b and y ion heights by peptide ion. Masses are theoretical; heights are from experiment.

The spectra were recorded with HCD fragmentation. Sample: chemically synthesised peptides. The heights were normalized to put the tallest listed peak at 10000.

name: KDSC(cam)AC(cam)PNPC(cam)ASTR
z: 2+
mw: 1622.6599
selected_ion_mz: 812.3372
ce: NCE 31
m/z (Th)	Int.	Ion
175.119	600	y1
244.129	1100	b2
276.167	300	y2
331.161	500	b3
363.199	900	y3
434.236	700	y4
491.192	400	b4
562.229	900	b5
594.266	400	y5
647.260	100	y11 2+
690.776	200	y12 2+
691.319	3601	y6
722.260	2500	b6
805.362	600	y7
819.312	200	b7
902.415	10000	y8
933.355	1100	b8
1030.408	100	b9
1062.446	3301	y9
1133.483	2000	y10
1190.439	200	b10
1261.476	300	b11
1293.513	900	y11
1380.545	2100	y12
1449.556	100	b13
1495.572	2000	y13

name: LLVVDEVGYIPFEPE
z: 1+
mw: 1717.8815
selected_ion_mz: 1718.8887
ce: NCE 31
m/z (Th)	Int.	Ion
148.060	1700	y1
227.175	4399	b2
245.113	7202	y2
326.244	6299	b3
425.312	3101	b4
540.339	2100	b5
618.277	8599	y5
669.382	10000	b6
731.361	5000	y6
768.450	3799	b7
825.472	7100	b8
988.535	5400	b9

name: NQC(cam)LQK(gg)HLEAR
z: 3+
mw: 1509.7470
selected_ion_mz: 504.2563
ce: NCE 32
m/z (Th)	Int.	Ion
175.119	1200	y1
243.109	2200	b2
244.645	100	y4 2+
246.156	4099	y2
313.174	1100	y5 2+
375.199	3101	y3
403.139	700	b3
434.243	1500	y6 2+
488.283	4900	y4
498.273	1899	y7 2+
516.224	200	b4
554.815	4299	y8 2+
625.342	5898	y5
634.830	10000	y9 2+
698.859	900	y10 2+
867.480	2300	y6
995.538	1600	y7
1023.479	500	b7
1108.622	200	y8

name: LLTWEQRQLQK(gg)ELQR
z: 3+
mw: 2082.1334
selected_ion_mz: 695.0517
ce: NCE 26
m/z (Th)	Int.	Ion
175.119	300	y1
227.175	1600	b2
303.178	200	y2
328.223	600	b3
394.225	200	y5 2+
416.262	200	y3
514.302	100	b4
514.796	100	y7 2+
528.285	200	b8 2+
545.304	300	y4
656.876	500	y9 2+
720.905	1100	y10 2+
769.926	200	b11 2+
785.426	2300	y11 2+
787.442	600	y5
878.466	3301	y12 2+
915.501	400	y6
928.990	10000	y13 2+
985.532	1300	y14 2+
1028.585	100	y7
1055.563	100	b8